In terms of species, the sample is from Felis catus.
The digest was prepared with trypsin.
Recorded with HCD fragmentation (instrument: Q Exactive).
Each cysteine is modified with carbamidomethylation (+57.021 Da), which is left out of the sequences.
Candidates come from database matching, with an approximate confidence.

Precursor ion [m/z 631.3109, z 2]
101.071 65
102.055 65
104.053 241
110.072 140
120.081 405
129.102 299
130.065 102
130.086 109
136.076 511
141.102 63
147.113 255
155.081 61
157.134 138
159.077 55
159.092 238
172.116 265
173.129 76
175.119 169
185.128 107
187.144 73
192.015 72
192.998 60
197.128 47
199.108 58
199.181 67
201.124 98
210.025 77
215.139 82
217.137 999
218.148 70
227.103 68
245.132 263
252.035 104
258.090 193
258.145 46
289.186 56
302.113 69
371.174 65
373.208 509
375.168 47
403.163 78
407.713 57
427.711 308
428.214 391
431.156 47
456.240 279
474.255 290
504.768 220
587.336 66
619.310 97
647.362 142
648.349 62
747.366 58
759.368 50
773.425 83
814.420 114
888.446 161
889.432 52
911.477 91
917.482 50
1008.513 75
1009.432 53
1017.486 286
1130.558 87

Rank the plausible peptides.
MLEDWITPEK
Confidence: 99%

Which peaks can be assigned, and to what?
| m/z | ion |
|---|---|
| 102.055 | imm(E) |
| 104.053 | imm(M) |
| 129.102 | y1-H2O |
| 130.086 | y1-NH3 |
| 147.113 | y1 |
| 159.092 | imm(W) |
| 187.144 | internal IT-CO |
| 197.128 | internal IT-H2O |
| 199.108 | internal TP |
| 215.139 | internal IT |
| 217.137 | a2 |
| 227.103 | internal PE |
| 245.132 | b2 |
| 258.145 | y2-H2O |
| 302.113 | internal DW |
| 373.208 | y3 |
| 431.156 | internal EDW |
| 456.240 | y4-H2O |
| 474.255 | y4 |
| 587.336 | y5 |
| 773.425 | y6 |
| 888.446 | y7 |
| 1017.486 | y8 |

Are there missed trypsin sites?
The peptide contains none.

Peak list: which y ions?
y1, y3, y4, y5, y6, y7 and y8.

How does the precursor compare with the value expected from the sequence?
The m/z calculates to 631.3103, so the error is +1.0 ppm.